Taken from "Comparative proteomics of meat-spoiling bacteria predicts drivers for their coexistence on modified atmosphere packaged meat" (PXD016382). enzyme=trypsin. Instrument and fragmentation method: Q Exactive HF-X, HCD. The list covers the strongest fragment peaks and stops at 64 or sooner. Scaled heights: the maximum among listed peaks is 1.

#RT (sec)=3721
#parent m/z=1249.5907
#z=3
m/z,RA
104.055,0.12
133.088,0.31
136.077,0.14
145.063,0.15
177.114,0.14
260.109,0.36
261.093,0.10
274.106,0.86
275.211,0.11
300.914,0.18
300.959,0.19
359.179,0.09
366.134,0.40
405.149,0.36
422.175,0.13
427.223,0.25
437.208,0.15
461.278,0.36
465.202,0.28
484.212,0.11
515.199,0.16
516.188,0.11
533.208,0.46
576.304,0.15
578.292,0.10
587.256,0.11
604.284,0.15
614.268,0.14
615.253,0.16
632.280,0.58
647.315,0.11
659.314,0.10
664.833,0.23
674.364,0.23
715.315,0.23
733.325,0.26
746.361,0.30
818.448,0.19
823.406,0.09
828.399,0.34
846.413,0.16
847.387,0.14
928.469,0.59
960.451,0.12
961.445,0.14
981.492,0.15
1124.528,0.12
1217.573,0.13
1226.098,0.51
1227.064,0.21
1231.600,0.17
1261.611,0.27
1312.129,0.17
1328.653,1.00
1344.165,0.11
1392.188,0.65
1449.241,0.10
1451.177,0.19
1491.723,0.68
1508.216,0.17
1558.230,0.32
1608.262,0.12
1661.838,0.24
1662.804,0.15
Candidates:
1. SGEMQVTIDYTAPLTDTMMGIYPSYYEIDGEKK	secure
Mods: none; Chemical formula: C165H252N36O57S3; Calculated mass: 3745.7089 Da; Explained intensity: 69%; Organism: Leuconostoc gelidum; Precursor neutral mass: 3745.750 Da
Peak identities: 1328.65 y11, 274.11 b3, 1491.72 y12, 632.28 b6, 1226.10 y21++, 533.21 b5, 461.28 y4, 260.11 int MQ, 405.15 b4, 828.40 b8-H2O, 1558.23 y27++, 746.36 y12++, 1261.61 y22++, 733.33 b7, 427.22 int PLTD, 1661.84 y14, 664.83 y11++, 715.32 b7-H2O, 1451.18 y25++, 818.45 y7, 1231.60 y10, 1312.13 y23++, 615.25 b6-NH3, 515.20 b5-H2O, 846.41 b8, 576.30 y5, 1662.80 y29-H2O++, 145.06 b2, 604.28 a6, 981.49 y8, 614.27 b6-H2O, 136.08 imm Y, 961.45 b9, 1217.57 y21-NH3++, 104.06 imm M, 516.19 b5-NH3, 275.21 y2, 261.09 int EM, 659.31 int PLTDTM, 359.18 int MQV